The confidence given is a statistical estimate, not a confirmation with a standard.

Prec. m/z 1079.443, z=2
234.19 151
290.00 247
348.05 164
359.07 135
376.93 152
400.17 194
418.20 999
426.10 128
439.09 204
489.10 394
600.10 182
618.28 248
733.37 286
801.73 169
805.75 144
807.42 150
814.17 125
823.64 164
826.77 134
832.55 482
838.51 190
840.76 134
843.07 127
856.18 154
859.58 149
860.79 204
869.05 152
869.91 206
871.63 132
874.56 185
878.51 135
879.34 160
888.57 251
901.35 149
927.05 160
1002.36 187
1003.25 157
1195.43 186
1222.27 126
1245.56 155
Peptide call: YDC(+57.02)ESEEGGEAVVDEAPSSK
ID confidence: fairly confident, 90%
PTMs: carbamidomethylation on C3 | Chemical formula: C87H132N22O40S | Theoretical neutral mass: 2156.8692 Da | Share of listed intensity explained: 40% | Backbone bonds with an ion: 9 of 19 | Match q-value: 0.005 | Measured neutral mass: 2156.871 Da
Fragment assignments: 234.19 is y2, 400.17 is y4-H2O, 418.20 is y4, 439.09 is b3, 489.10 is y5, 618.28 is y6, 733.37 is y7, 832.55 is y8, 1002.36 is y10, 1245.56 is y13

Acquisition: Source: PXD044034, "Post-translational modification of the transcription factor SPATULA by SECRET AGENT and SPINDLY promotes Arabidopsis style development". Sample source (organism): Arabidopsis thaliana. Sample details: material: inflorescence. Digested with trypsin. Data were collected with HCD fragmentation on Orbitrap Fusion. Low-resolution MS/MS; allow 0.5 m/z on fragment masses.